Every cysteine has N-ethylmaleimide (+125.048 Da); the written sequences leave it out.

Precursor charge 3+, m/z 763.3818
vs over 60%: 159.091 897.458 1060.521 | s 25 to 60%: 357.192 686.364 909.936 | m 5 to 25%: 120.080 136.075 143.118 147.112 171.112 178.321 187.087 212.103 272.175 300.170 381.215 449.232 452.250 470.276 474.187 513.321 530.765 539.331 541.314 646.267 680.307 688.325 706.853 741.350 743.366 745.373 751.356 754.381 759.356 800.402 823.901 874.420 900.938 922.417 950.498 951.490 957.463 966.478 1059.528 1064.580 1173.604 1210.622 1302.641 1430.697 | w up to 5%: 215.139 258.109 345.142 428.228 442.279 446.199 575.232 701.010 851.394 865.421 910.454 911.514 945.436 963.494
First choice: GLWLATSEQEIYPNPHAYAK (99%)
Explained intensity: 79% | Observed mass: 2287.124 Da
Fragment assignments: 136.075 (imm. Y) | 143.118 (a2) | 147.112 (y1) | 159.091 (imm. W) | 171.112 (b2) | 212.103 (PN internal) | 258.109 (EQ internal) | 272.175 (LW-CO internal) | 300.170 (LW internal) | 345.142 (SEQ internal) | 357.192 (b3) | 381.215 (y3) | 442.279 (a4) | 449.232 (y8(2+)) | 452.250 (y4) | 470.276 (b4) | 513.321 (a5) | 530.765 (y9(2+)) | 541.314 (b5) | 686.364 (y6) | 706.853 (y12-H2O(2+)) | 800.402 (y7) | 823.901 (y14(2+)) | 865.421 (y15-H2O(2+)) | 874.420 (y15(2+)) | 897.458 (y8) | 900.938 (y16-H2O(2+)) | 909.936 (y16(2+)) | 957.463 (y17-H2O(2+)) | 966.478 (y17(2+)) | 1059.528 (y18(2+)) | 1060.521 (y9) | 1173.604 (y10) | 1210.622 (b11-H2O) | 1302.641 (y11) | 1430.697 (y12)

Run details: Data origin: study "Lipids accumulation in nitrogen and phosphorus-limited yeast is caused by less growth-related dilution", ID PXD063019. Species listed for the study: Yarrowia lipolytica and Rhodotorula toruloides. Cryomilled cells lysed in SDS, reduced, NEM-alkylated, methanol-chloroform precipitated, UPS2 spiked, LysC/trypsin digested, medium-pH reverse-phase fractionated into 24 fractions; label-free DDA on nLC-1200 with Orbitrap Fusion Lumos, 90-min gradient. The sample: strain: IFO0880; material: cells; method: label-free data-dependent acquisition, Orbitrap Fusion Lumos. Digestion: trypsin. Fragmentation was done with HCD.